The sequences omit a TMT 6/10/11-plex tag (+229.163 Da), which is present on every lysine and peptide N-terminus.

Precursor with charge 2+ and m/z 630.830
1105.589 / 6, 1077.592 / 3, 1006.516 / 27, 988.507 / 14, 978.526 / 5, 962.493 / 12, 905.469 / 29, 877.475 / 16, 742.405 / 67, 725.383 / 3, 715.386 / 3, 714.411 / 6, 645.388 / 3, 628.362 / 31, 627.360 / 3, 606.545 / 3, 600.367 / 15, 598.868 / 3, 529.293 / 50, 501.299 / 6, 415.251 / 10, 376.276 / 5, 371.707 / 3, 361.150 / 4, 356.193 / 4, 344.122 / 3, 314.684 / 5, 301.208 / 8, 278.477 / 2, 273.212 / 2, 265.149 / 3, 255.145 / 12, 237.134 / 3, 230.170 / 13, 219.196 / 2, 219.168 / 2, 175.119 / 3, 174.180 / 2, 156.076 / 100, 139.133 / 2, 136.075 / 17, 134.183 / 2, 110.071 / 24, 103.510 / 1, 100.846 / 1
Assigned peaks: 156.076 [y1]; 742.405 [b5]; 529.293 [b3]; 628.362 [b4]; 905.469 [b6]; 1006.516 [b7]; 110.071 [imm H]; 136.075 [imm Y]; 877.475 [a6]; 600.367 [a4]; 988.507 [b7-H2O]; 230.170 [cleaved tag]; 255.145 [y2]; 415.251 [b2]; 301.208 [b1]; 1105.589 [b8]; 501.299 [a3]; 714.411 [a5]; 978.526 [a7]; 356.193 [y3]; 1077.592 [a8]; 237.134 [y2-H2O]; 725.383 [b5-NH3]; 273.212 [a1]
Putative IDs: {"ANNVNYTVH": "99%"}
PTMs: only the fixed ones
Calculated mass: 1259.6461 Da
Matched intensity: 87%
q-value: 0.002
Source protein: Tripeptidyl-peptidase 2 (TPP2, A0A8C0TQ75)
Neutral mass: 1259.645 Da
Stretches of unproven order: none

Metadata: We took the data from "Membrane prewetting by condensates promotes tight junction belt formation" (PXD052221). Biological source: Canis lupus familiaris. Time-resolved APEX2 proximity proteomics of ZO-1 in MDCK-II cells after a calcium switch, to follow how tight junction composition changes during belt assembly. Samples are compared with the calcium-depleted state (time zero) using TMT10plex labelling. Sample conditions: strain: MDCK-II. Protease used: trypsin. Run on Orbitrap Fusion Lumos.